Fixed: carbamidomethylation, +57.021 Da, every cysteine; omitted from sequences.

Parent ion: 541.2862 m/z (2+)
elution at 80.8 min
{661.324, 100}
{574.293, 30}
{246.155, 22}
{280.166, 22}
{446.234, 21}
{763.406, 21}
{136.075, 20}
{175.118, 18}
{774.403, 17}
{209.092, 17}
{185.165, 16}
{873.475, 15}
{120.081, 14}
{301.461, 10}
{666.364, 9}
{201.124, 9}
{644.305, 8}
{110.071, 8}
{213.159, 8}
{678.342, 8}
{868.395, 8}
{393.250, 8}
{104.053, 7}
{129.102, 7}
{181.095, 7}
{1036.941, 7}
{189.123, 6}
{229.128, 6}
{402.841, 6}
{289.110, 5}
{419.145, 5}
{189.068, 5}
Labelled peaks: 175.12 (y(1)), 181.10 (a(2)), 185.17 (internal VL-CO), 201.12 (internal LS), 209.09 (b(2)), 213.16 (internal VL), 229.13 (y(2)-NH3), 246.16 (y(2)), 280.17 (a(3)), 446.23 (y(4)), 574.29 (y(5)), 661.32 (y(6)), 774.40 (y(7)), 873.48 (y(8))
Best match: (pyro)-QPVLSQAEAR
Probability correct: 99%
Not ruled out: nothing close
PTMs: cyclisation to pyroglutamate on the N-terminus
Theoretical neutral mass: 1080.5564 Da
Precursor error: +1.4 ppm
Intensity explained: 65%
Cleavages seen: 7 of 9
Observed mass: 1080.558 Da

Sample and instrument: The origin of the sample is Sus scrofa domesticus. The protease used was trypsin. Fragmentation by HCD; spectra measured on Q Exactive HF.